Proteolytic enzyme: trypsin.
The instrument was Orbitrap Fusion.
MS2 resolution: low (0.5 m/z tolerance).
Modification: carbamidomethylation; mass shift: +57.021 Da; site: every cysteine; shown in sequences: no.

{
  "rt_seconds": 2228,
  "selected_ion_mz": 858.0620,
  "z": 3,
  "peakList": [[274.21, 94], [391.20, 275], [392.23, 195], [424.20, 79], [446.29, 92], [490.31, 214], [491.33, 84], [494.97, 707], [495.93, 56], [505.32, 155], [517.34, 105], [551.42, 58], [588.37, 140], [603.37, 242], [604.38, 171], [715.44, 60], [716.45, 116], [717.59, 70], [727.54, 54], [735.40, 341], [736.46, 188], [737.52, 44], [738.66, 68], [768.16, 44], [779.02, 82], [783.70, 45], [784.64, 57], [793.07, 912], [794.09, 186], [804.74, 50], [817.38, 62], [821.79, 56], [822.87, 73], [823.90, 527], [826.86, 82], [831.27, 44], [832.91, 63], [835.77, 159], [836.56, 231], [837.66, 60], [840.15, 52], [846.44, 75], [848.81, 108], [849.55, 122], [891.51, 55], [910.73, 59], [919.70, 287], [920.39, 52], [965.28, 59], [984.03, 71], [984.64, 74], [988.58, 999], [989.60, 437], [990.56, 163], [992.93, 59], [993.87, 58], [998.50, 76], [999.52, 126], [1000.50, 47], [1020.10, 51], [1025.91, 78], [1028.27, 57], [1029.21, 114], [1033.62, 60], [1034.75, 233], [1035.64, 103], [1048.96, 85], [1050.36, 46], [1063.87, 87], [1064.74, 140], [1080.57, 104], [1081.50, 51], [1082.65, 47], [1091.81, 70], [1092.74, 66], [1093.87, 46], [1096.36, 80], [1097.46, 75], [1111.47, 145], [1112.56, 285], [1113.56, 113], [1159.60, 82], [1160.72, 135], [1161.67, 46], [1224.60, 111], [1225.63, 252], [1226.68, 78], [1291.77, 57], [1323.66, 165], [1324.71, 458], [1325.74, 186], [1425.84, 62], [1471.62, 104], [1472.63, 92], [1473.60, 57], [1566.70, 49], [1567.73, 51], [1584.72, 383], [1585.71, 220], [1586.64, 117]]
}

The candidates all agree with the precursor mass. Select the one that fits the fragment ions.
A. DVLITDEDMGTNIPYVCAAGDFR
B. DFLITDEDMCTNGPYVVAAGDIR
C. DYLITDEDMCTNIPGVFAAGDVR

Best fit: C
Tally of matched b and y ions: 1 for A, 1 for B and 19 for C.

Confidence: 99%
Marked peaks: {"274.21": "y2+", "446.29": "y4+", "517.34": "y5+", "588.37": "y6+", "735.40": "y7+", "891.51": "y9+", "988.58": "y10+", "494.97": "y10++", "551.42": "y11++", "1034.75": "y19++", "505.32": "b4+", "965.28": "b8+", "1096.36": "b9+", "1471.62": "b12+", "1584.72": "b13+", "793.07": "b13++", "919.70": "b16++", "1063.87": "b19++", "817.38": "y8-NH3+", "1566.70": "b13-H2O+", "989.60": "y10+ 13C", "1472.63": "b12+ 13C", "1585.71": "b13+ 13C"}